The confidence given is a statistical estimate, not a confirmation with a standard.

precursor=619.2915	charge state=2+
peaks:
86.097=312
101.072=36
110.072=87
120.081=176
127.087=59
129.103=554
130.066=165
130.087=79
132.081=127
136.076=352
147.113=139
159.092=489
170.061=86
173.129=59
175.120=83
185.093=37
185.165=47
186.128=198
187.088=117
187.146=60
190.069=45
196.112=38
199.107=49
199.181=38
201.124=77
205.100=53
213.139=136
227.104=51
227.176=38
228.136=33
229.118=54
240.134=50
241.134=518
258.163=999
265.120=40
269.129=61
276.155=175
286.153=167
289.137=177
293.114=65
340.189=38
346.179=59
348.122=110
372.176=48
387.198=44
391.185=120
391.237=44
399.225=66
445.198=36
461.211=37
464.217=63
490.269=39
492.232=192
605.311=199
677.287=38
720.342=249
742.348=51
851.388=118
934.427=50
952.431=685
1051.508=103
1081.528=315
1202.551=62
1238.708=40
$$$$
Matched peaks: 258.16 (a2), 952.43 (y8), 129.10 (y1-H2O), 159.09 (imm. W), 86.10 (imm. L/I), 720.34 (y6), 605.31 (y5), 492.23 (y4), 276.16 (y2), 286.15 (b2), 147.11 (y1), 391.19 (y3), 851.39 (y7), 348.12 (internal TMD), 1051.51 (y9), 130.09 (y1-NH3), 201.12 (internal VT), 173.13 (internal VT-CO), 229.12 (internal DL), 934.43 (y8-H2O), 387.20 (b3), 461.21 (internal TMDL)
Ranked matches:
1. WVTMDLTDEK	very high, 99%
Modifications: none | Chemical formula: C54H84N12O19S | Precursor error: -1.0 ppm | Bond coverage: 9 of 9 | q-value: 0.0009 | Species: Sordaria macrospora

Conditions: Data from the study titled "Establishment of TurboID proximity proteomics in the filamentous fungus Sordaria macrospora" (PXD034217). In terms of species, the sample is from Sordaria macrospora. Conditions of this sample: material: mycelium; medium: Sordaria Westergaard's medium with 50 nM biotin and 40 mg/L arginine; time: 4 days growth; treatment: biotin boost 10 µM, 30 min; extract: biotin affinity purification (Strep-Tactin). The sample was digested using trypsin. Measurements were performed with Q Exactive HF as the instrument. Processing: isotope clusters collapsed and converted to charge 1; other peaks left as measured.